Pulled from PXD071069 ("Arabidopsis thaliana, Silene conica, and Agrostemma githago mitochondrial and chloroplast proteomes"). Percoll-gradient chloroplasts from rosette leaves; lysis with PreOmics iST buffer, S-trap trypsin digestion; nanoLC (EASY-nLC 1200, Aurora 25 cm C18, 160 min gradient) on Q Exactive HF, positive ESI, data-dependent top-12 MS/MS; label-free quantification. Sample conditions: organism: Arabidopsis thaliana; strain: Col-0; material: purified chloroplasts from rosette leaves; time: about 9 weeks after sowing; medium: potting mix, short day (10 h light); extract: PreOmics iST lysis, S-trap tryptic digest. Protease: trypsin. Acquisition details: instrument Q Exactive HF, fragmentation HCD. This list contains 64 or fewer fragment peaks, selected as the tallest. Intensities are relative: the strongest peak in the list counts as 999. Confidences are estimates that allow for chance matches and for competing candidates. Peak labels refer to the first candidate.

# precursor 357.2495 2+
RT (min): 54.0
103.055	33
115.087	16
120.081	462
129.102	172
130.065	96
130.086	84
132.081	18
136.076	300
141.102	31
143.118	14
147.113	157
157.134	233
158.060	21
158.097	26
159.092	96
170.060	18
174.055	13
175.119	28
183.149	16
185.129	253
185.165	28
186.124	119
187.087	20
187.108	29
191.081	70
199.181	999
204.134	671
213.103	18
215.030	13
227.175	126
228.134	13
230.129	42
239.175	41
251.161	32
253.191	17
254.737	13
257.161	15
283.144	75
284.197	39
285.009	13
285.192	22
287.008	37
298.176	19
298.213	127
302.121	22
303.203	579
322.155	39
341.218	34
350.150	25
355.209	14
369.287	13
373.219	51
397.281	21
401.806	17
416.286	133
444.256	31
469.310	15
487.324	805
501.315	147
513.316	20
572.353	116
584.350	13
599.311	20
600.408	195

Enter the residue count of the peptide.
Peptide length = 7 residues.

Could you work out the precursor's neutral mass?
The value is 712.484 Da, the product of (m/z − 1.00728) and 2.

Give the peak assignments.
147.113 is y1 | 204.134 is y2 | 303.203 is y3 | 416.286 is y4 | 487.324 is y5 | 600.408 is y6 | 227.175 is b2 | 298.213 is b3 | 129.102 is y1-H2O | 130.086 is y1-NH3 | 186.124 is y2-H2O | 187.108 is y2-NH3 | 285.192 is y3-H2O | 199.181 is a2 | 157.134 is internal IA-CO | 185.129 is internal IA | 284.197 is internal ALV | 341.218 is internal ALVG | 397.281 is internal IALV

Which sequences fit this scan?
* LIALVGK (prob. 99%)

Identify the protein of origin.
(thale cress) hypothetical protein (AT9943_LOCUS7348, A0A7G2E814, Arabidopsis thaliana), residues 74 to 80 (shared; other genes: 5).

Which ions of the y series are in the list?
y1, y2, y3, y4, y5 and y6.

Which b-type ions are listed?
b2 and b3.

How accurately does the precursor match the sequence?
Compared with the calculated m/z (357.2496), the error amounts to -0.4 ppm.